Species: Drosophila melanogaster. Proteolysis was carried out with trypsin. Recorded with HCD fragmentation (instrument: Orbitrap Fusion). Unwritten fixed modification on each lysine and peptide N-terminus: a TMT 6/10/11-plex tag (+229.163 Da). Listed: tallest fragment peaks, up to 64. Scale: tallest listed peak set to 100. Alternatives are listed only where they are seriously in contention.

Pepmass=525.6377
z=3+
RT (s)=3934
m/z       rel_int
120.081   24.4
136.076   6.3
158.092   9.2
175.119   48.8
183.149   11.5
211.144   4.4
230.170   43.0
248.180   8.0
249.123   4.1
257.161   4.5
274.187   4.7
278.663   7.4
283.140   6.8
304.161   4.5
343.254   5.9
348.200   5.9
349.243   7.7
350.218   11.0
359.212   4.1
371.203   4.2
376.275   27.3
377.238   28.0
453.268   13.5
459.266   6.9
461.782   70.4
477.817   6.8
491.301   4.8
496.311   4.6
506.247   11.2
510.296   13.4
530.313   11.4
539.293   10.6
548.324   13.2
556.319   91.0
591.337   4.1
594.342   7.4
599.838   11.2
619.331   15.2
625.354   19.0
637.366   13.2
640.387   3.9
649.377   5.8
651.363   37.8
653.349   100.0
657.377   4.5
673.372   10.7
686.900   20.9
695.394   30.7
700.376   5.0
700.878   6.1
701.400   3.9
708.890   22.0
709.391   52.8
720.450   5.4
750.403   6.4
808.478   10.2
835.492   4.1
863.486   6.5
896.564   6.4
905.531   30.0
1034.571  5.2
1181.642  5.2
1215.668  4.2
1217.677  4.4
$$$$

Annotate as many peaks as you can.
175.119 [y1 +R]; 274.187 [y2 +V]; 459.266 [y4 +AN]; 556.319 [y5 +P]; 278.663 [y5++]; 461.782 [y8++ +PIR]; 599.838 [y10++ +FE]; 377.238 [b1 +F]; 653.349 [b3 +FE]; 750.403 [b4 +P]; 863.486 [b5 +I]; 510.296 [b6++ +R]; 594.342 [b8++ +PA]; 651.363 [b9++ +N]; 158.092 [y1-NH3]; 257.161 [y2-NH3]; 371.203 [y3-NH3]; 539.293 [y5-NH3]; 695.394 [y6-NH3]; 348.200 [y6-NH3++]; 808.478 [y7-NH3]; 905.531 [y8-NH3]; 453.268 [y8-NH3++]; 1034.571 [y9-NH3]; 1181.642 [y10-NH3]; 349.243 [a1]; 496.311 [a2]; 625.354 [a3]; 835.492 [a5]; 183.149 [PI-CO internal]; 211.144 [PI internal]; 283.140 [PAN internal]; 649.377 [PIRPAN internal]; 120.081 [immonium F]; 230.170 [intact tag]

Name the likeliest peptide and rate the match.
FFEPIRPANVR
Assignment confidence: very high
Runners-up: none in contention

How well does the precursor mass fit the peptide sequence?
The error is -1.2 ppm, given a calculated m/z of 525.6383.